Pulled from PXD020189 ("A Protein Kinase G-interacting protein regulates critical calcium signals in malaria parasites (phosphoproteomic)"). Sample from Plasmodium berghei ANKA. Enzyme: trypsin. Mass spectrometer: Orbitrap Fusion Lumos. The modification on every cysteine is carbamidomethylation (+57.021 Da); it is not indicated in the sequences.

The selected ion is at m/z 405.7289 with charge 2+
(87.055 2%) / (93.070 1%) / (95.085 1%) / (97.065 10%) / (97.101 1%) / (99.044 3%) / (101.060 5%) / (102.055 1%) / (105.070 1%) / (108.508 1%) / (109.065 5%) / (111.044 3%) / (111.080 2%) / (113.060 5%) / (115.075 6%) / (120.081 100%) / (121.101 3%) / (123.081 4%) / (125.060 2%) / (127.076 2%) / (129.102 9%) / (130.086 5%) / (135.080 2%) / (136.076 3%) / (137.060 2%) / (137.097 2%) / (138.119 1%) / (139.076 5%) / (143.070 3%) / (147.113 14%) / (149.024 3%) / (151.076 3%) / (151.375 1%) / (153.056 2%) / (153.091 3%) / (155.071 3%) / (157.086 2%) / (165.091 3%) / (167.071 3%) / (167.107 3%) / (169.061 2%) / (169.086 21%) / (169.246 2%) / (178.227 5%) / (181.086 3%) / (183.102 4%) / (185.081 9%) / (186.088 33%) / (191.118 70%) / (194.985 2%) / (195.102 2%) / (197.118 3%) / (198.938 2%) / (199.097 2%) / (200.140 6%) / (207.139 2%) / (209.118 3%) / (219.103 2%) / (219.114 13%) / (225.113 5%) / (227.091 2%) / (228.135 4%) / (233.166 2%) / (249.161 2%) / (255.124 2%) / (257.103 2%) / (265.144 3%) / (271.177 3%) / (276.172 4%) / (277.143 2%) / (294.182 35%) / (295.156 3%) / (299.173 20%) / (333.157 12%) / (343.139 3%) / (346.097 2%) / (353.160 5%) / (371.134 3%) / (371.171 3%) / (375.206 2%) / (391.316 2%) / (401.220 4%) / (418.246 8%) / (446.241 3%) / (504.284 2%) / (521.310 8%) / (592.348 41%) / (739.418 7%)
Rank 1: AFANIFK
P(correct): 0.95
Modifications: none | Calculated monoisotopic mass: 809.4436 Da | Share of listed intensity explained: 64% | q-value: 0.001 | Source protein: Dynein heavy chain, putative (PBANKA_0925400, A0A509AM69) | Protein positions: 3661-3667 | Precursor neutral mass: 809.443 Da
Interpreted peaks: y1 = 147.113, y2 = 294.182, y4 = 521.310, y5 = 592.348, y6 = 739.418, b2 = 219.114, y1-H2O = 129.102, y1-NH3 = 130.086, y2-H2O = 276.172, y4-NH3 = 504.284, a2 = 191.118, internal-AN = 186.088, internal-NI-CO = 200.140, internal-NI = 228.135, internal-ANI = 299.173, internal-FAN = 333.157, internal-NIF = 375.206, internal-FANI = 446.241, immonium N = 87.055, immonium F = 120.081